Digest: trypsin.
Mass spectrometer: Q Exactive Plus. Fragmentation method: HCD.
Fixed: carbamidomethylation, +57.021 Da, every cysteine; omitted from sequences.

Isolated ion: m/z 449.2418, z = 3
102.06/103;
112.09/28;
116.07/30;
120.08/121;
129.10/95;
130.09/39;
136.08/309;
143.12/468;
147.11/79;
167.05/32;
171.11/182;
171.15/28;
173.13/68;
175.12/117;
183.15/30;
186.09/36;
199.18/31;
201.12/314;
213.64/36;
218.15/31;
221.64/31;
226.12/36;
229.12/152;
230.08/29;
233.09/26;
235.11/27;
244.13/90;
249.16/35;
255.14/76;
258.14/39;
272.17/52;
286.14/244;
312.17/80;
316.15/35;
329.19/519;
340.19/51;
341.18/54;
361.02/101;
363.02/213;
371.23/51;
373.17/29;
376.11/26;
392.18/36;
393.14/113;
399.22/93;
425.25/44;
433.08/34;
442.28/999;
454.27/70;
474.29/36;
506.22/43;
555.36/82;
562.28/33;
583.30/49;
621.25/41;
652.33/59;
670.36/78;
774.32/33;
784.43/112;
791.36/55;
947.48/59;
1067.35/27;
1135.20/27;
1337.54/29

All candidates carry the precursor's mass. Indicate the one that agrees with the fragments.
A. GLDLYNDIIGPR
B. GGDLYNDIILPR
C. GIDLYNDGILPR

Final answer: A, GLDLYNDIIGPR. For the b and y ions, the match counts are 13 for A, 4 for B and 10 for C.

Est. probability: 0.99
Labelled peaks: 442.28 [y4], 329.19 [y3], 143.12 [a2], 201.12 [LD-CO internal], 136.08 [imm(Y)], 286.14 [b3], 171.11 [b2], 229.12 [LD internal], 175.12 [y1], 393.14 [YND internal], 784.43 [y7], 399.22 [b4], 555.36 [y5], 312.17 [y3-NH3], 255.14 [y2-NH3], 947.48 [y8], 791.36 [b7], 272.17 [y2], 371.23 [a4], 425.25 [y4-NH3], 506.22 [DLYN internal], 258.14 [a3], 392.18 [DLY internal], 774.32 [b7-NH3], 562.28 [b5], 221.64 [y4++], 230.08 [ND internal], 112.09 [imm(R-NH3)]